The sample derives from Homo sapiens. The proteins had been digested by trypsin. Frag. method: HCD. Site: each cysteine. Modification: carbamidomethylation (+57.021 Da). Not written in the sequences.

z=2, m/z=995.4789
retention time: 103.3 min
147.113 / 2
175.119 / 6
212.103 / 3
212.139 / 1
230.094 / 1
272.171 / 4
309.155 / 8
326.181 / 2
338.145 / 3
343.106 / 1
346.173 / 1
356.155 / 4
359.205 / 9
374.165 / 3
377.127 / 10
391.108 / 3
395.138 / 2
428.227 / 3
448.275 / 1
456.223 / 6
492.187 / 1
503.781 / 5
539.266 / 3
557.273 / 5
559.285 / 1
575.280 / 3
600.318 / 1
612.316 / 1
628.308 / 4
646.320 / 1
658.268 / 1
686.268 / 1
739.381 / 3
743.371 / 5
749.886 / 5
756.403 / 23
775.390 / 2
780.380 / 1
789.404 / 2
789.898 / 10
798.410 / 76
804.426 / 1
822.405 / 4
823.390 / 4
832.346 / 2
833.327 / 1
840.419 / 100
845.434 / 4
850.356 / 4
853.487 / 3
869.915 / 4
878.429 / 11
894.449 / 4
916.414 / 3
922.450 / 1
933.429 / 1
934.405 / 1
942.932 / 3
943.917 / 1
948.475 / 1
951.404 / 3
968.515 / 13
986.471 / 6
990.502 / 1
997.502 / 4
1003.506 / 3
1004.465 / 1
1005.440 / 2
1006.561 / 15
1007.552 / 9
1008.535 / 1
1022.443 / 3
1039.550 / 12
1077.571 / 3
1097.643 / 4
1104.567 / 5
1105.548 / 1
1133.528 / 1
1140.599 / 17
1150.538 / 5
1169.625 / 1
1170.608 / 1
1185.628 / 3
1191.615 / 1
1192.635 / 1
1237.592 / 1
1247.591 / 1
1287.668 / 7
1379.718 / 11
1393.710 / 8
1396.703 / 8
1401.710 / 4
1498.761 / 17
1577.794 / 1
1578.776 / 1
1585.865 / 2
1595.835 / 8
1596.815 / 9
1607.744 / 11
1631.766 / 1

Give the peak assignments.
y(1)+ 175.119; y(2)+ 272.171; y(3)+ 359.205; y(5)+ 575.280; y(6)+ 646.320; y(7)+ 743.371; y(8)+ 840.419; y(9)+ 968.515; y(10)+ 1039.550; y(11)+ 1140.599; y(12)+ 1287.668; y(13)+ 1401.710; y(14)+ 1498.761; y(14)++ 749.886; y(15)+ 1595.835; y(15)++ 798.410; y(16)++ 878.429; b(3)+ 395.138; b(4)+ 492.187; b(7)+ 850.356; b(8)+ 951.404; b(9)+ 1022.443; b(10)+ 1150.538; b(11)+ 1247.591; b(15)+ 1631.766; y(5)-H2O+ 557.273; y(6)-H2O+ 628.308; y(8)-H2O+ 822.405; y(8)-NH3+ 823.390; y(15)-H2O+ 1577.794; y(15)-NH3+ 1578.776; y(15)-H2O++ 789.404; y(15)-NH3++ 789.898; y(16)-NH3++ 869.915; b(3)-H2O+ 377.127; b(6)-NH3+ 686.268; b(7)-H2O+ 832.346; b(7)-NH3+ 833.327; prec-H2O++ 986.471; internal PN 212.103; internal PPN 309.155; internal PPNF 456.223

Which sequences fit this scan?
FSCPPNFTAKPPASESPR 0.99

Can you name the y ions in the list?
y1, y2, y3, y5, y6, y7, y8, y9, y10, y11, y12, y13, y14, y15 and y16.